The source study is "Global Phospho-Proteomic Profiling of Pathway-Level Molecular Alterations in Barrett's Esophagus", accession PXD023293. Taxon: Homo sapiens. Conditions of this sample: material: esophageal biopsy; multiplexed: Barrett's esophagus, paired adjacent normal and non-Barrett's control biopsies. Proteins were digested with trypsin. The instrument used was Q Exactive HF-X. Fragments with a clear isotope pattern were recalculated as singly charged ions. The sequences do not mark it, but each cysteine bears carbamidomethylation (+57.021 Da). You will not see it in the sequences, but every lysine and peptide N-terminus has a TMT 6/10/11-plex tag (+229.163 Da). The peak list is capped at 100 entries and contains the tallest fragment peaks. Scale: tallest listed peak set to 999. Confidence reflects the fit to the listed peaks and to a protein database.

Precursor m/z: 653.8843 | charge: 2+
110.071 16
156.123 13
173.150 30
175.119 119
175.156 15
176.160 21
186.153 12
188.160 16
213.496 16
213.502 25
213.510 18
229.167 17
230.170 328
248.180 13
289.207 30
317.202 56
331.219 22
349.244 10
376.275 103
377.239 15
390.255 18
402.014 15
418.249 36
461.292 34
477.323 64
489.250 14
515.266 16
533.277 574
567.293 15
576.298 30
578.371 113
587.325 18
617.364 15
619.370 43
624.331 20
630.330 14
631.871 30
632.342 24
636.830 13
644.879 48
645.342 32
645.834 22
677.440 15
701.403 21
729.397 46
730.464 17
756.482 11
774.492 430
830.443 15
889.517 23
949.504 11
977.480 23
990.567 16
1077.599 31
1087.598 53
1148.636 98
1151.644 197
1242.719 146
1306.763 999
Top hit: STDPVTTK
How sure: 0.99
Modifications: only the fixed ones
Intensity explained: 70%
Cleavages seen: 7 of 7
Order taken from the database: none
Fragment matches: 376.275 = y1 | 477.323 = y2 | 578.371 = y3 | 677.440 = y4 | 774.492 = y5 | 889.517 = y6 | 990.567 = y7 | 317.202 = b1 | 418.249 = b2 | 533.277 = b3 | 630.330 = b4 | 729.397 = b5 | 830.443 = b6 | 756.482 = y5-18 | 515.266 = b3-18 | 289.207 = a1 | 390.255 = a2 | 701.403 = a5 | 644.879 = precursor-18^2+ | 1306.763 = precursor | 230.170 = intact tag